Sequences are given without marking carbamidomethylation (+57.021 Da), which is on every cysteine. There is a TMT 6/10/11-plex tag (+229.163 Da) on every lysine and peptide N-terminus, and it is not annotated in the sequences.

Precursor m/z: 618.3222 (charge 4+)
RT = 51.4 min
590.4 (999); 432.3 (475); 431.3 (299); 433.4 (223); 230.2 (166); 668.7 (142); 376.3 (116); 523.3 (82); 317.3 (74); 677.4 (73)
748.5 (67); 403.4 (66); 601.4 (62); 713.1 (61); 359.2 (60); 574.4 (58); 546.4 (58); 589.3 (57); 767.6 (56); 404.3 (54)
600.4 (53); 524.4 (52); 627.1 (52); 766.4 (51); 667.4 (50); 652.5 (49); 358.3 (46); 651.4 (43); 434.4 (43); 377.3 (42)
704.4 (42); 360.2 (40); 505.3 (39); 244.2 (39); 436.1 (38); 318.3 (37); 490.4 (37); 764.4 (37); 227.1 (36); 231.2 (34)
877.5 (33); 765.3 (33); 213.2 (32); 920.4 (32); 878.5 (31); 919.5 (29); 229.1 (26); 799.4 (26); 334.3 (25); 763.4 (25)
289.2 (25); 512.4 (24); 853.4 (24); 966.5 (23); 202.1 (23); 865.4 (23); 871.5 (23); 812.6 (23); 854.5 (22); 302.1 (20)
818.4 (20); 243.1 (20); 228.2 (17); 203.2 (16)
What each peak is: 376.3 -> y1 +K, 546.4 -> y3 +LG, 667.4 -> b4, 853.4 -> b5 +W, 966.5 -> b6 +L, 668.7 -> b10-18^2, 377.3 -> y1 iso1
What it could be:
- WGGHWLGDNTAAWDQLGK (confidence 99%)
Modified residues: only the fixed ones | Precursor mass error: +0.1 ppm | Matched intensity: 10% | Bonds covered: 5 of 17 | Measured neutral mass: 2469.260 Da

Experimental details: Sample origin: Mus musculus. The digest was prepared with trypsin. MS instrument: Orbitrap Eclipse. Fragment m/z values are accurate only to about 0.5.